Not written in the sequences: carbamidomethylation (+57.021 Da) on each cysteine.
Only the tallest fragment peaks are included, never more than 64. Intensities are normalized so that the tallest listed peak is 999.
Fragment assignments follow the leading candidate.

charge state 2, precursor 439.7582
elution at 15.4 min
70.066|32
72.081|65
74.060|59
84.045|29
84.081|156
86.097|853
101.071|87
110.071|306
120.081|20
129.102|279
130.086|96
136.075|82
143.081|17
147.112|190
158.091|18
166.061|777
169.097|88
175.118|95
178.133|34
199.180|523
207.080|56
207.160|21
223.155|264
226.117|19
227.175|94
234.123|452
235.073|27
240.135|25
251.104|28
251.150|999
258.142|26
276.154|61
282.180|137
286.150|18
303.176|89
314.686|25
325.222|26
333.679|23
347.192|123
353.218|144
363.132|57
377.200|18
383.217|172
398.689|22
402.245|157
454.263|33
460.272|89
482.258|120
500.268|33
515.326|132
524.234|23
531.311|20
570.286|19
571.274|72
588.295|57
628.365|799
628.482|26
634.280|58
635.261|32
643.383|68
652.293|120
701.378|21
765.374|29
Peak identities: y1 +K = 147.112 | y2 +E = 276.154 | y3 +A = 347.192 | y4 +L = 460.272 | y5 +A = 531.311 | y6 +P = 628.365 | y6 2+ = 314.686 | y7 2+ +H = 383.217 | b2 +IH = 251.150 | y1-H2O = 129.102 | y1-NH3 = 130.086 | y2-H2O = 258.142 | a2 = 223.155 | internal-PA = 169.097 | internal-PAL = 282.180 | internal-PALA = 353.218 | internal-PALAE = 482.258 | imm. P = 70.066 | imm. E-H2O = 84.045 | imm. K-NH3 = 84.081 | imm. L/I = 86.097 | imm. H = 110.071
Rank 1: IHPALAEK
Conf.: confident, 99%
Mods: none
Elemental formula: C40H67N11O11
Theoretical neutral mass: 877.5022 Da
Error: -0.3 ppm
Matched intensity: 58%
Cleavages seen: 7 of 7
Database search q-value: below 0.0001
Protein's organism: Nasonia vitripennis
Measured neutral mass: 877.502 Da
Order taken from the database: none
Probable co-eluting peptide: M(+15.99)SQLVQR (2+, m/z 439.23): y1 = 175.118 | b2 = 235.073 | y2 = 303.176 | b3 = 363.132 | y3 = 402.245 | y4 = 515.326 | y5 = 643.383

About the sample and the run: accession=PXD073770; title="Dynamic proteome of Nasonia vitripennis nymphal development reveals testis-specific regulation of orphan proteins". Organism(s): Nasonia vitripennis. Digestion was done with trypsin. Instrument of acquisition: Q Exactive HF.